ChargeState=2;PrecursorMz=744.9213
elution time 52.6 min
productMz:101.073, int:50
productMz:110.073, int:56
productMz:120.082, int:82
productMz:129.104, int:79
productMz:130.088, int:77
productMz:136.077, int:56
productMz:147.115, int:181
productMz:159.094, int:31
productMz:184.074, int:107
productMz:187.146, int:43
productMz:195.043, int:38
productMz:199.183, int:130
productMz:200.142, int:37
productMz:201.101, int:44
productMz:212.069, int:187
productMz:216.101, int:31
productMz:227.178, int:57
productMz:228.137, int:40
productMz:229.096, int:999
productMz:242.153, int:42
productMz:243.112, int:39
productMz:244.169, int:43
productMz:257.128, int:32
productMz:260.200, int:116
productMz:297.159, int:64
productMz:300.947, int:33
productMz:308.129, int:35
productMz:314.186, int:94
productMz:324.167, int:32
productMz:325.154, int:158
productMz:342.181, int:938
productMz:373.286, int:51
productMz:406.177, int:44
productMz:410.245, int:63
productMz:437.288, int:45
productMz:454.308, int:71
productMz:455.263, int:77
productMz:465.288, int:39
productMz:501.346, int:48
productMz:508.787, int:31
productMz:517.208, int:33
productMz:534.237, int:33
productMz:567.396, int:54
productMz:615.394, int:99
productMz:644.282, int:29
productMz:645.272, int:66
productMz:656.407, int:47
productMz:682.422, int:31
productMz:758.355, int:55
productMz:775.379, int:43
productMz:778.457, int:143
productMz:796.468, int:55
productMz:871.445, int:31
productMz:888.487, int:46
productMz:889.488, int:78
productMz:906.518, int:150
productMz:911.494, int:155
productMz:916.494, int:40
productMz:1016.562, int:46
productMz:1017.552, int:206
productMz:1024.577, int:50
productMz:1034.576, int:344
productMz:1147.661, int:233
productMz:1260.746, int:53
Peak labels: {"y1": 147.115, "y2": 260.200, "y3": 373.286, "y4": 501.346, "y5": 615.394, "y6": 778.457, "y7": 906.518, "y8": 1034.576, "y9": 1147.661, "y10": 1260.746, "b2": 229.096, "b3": 342.181, "b4": 455.263, "y1-18": 129.104, "y1-17": 130.088, "y7-17": 889.488, "y8-17": 1017.552, "b2-17": 212.069, "b3-17": 325.154, "a2": 201.101, "a3": 314.186, "int(LI-28)": 199.183, "int(NL-28)": 200.142, "int(LI)": 227.178, "int(NL)": 228.137, "int(IQ)": 242.153, "int(NQ)": 243.112, "int(QQ)": 257.128, "int(QYN)": 406.177, "int(QQYN)": 534.237, "immonium Q": 101.073, "immonium Y": 136.077}
Ranking:
* NNLIQQYNQILK - 99%
Chemical formula: C66H109N19O20
Precursor error: +12.4 ppm
Intensity explained: 75%
Cleavages seen: 10 of 11
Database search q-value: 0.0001

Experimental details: Sample details: material: bacterial cells; medium: meat simulation medium; time: exponential growth phase. The proteins were cleaved with trypsin. How were the spectra acquired? On Q Exactive HF-X, using HCD.